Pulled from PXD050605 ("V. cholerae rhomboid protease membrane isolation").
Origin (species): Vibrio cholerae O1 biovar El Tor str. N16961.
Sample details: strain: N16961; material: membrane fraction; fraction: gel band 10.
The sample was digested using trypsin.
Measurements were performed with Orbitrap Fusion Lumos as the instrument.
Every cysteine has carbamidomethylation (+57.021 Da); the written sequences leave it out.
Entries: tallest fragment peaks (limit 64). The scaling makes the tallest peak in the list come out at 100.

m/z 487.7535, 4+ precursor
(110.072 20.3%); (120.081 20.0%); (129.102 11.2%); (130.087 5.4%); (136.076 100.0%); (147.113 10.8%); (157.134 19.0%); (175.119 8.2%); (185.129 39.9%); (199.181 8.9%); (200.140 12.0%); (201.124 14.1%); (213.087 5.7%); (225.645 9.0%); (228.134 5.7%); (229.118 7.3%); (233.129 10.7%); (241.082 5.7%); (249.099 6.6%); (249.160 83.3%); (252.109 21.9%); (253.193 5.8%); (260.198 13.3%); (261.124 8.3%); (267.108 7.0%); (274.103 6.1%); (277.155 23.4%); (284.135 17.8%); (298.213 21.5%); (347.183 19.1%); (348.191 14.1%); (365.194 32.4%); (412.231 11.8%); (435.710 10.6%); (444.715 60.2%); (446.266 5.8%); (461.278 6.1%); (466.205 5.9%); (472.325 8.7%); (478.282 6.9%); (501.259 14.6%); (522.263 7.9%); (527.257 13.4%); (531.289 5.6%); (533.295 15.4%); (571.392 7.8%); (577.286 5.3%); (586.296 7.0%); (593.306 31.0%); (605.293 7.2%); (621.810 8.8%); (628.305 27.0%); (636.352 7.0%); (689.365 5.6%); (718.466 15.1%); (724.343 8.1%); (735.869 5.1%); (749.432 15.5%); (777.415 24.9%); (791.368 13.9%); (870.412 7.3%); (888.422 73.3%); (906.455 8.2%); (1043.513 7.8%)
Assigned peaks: 147.113: y1 | 260.198: y2 | 446.266: y4 | 533.295: y5 | 906.455: y8 | 1043.513: y9 | 522.263: y9++ | 621.810: y11++ | 735.869: y13++ | 252.109: b2 | 365.194: b3 | 478.282: b4 | 593.306: b5 | 777.415: b7 | 348.191: b9+++ | 586.296: b10++ | 129.102: y1-H2O | 130.087: y1-NH3 | 347.183: b3-H2O | 689.365: b6-NH3 | 577.286: b10-H2O++ | 749.432: a7 | 274.103: int(SGE) | 466.205: int(AQHE) | 110.072: H immonium | 120.081: F immonium
Sequence: HNLIDIAQHEPFSGEIK (0.99)
Modified residues: none
Chemical formula: C87H134N24O27
Calculated monoisotopic mass: 1946.9850 Da
Error: -0.1 ppm
Share of listed intensity explained: 32%
Backbone bonds with an ion: 13 of 16
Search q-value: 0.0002
Stretches of unproven order: H1-N2, P11-F12, G14-E15
Probable co-eluting peptide: YLALLPYTDKHQ (3+, m/z 487.93): 277.155: b2 | 284.135: y2 | 412.231: y3 | 461.278: b4 | 527.257: y4 | 628.305: y5 | 791.368: y6 | 888.422: y7